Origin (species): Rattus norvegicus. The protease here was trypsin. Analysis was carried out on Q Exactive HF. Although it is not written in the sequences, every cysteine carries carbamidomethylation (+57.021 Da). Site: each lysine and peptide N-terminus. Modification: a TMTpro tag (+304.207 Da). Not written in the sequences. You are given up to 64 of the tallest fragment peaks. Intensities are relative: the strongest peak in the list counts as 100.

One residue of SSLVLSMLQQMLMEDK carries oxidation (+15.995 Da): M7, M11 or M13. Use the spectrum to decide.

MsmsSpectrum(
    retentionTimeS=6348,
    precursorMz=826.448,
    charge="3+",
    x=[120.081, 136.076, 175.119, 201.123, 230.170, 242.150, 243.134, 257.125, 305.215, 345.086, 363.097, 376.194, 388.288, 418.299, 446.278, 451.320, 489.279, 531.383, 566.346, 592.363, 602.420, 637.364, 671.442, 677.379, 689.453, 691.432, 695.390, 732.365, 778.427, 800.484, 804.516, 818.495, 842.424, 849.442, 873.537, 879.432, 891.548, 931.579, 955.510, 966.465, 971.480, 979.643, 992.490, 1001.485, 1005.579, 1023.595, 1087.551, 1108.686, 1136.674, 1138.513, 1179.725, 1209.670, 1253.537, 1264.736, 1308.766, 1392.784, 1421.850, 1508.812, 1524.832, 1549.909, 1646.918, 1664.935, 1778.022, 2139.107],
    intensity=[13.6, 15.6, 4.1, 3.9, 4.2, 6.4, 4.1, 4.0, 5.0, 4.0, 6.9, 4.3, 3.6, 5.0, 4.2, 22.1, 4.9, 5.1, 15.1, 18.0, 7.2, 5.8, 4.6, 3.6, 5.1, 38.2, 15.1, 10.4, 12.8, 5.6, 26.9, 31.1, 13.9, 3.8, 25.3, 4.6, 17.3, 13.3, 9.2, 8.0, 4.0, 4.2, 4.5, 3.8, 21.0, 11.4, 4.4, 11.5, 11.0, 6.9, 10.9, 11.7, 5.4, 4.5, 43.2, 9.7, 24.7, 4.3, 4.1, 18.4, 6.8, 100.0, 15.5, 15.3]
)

Modified at M13: SSLVLSMLQQMLM[+15.9949]EDK. Ion evidence (y4 at 842.424 and y5 at 955.510) fits M13, not M11. Ion(s) y4 at 842.424 and y5 at 955.510: match for M13, no match for M7.

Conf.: 99%
Peak assignments: 305.215 intact tag, 451.320 y1, 566.346 y2, 592.363 b3, 677.379 y3-H2O, 691.432 b4, 695.390 y3, 778.427 y4-CH4SO, 804.516 b5, 842.424 y4, 873.537 b6-H2O, 891.548 b6, 955.510 y5